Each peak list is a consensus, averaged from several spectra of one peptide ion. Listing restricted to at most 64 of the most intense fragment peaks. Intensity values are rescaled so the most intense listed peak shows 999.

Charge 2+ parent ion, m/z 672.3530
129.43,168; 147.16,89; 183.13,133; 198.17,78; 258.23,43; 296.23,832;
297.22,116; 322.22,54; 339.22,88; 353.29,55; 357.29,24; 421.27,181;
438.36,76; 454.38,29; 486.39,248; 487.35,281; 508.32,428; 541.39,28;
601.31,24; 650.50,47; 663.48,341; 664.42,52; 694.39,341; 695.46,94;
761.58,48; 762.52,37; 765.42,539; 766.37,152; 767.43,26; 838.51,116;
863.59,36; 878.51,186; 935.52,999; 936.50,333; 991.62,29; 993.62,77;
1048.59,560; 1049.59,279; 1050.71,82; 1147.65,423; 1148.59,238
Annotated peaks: 147.16 (y1 +K), 421.27 (y4 +GC[Carbamidomethyl]G), 508.32 (y5 +S), 694.39 (y7 +AD), 765.42 (y8 +A), 878.51 (y9 +L), 935.52 (y10 +G), 1048.59 (y11 +I), 1147.65 (y12 +V), 296.23 (b3 +PVV), 650.50 (b7), 438.36 (a5), 663.48 (precursor-H2O++), 695.46 (y7 isotope), 766.37 (y8 isotope), 936.50 (y10 isotope), 1049.59 (y11 isotope), 1148.59 (y12 isotope)
Matches:
  PVVIGLAADSGC[Carbamidomethyl]GK (99%)
Mods: carbamidomethylation on C12
Formula: C57H98N16O19S
Calculated mass: 1342.6915 Da
Order not shown by the fragments: P1-V2, A8-D9, G11-G13

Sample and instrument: The biological source of the sample is Zea mays. Precursors were fragmented using HCD. MS2 resolution: low (0.5 m/z tolerance).